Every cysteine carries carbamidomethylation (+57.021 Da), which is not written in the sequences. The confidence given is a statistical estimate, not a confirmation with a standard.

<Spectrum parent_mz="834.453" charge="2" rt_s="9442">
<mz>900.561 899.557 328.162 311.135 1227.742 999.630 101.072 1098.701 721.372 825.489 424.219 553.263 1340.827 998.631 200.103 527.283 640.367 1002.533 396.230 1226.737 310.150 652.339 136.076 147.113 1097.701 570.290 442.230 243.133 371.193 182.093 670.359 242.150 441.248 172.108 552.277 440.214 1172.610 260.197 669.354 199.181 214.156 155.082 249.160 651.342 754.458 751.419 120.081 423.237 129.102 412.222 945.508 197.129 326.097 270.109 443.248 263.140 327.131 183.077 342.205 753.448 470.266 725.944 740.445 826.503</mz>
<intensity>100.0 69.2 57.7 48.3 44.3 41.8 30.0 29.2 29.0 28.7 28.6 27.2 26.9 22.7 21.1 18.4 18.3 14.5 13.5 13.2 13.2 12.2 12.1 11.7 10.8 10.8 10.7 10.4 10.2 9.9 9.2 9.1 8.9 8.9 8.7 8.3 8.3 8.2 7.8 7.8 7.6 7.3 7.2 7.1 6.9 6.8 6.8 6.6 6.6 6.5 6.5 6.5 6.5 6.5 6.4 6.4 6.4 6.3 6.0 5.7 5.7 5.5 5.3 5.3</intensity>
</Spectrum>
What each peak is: y1 +K = 147.113, y2 +I = 260.197, y9 = 899.557, y10 +V = 998.631, y11 +V = 1097.701, y12 +E = 1226.737, b2 +(pyro)-QA = 183.077, b3 +Q = 311.135, y1-H2O = 129.102, a2 = 155.082, Imm-Q = 101.072
Candidates, best first:
- (pyro)-QAQMEVVPSASALIIK | 99%
Intensity explained: 23%
Stretches of unproven order: Q1-A2, P8-I14

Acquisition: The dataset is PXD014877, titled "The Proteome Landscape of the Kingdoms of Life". Conditions of this sample: organism: Gallus gallus; fraction: high-pH fraction 7. Proteins were digested with trypsin. Recorded with HCD fragmentation (instrument: Q Exactive).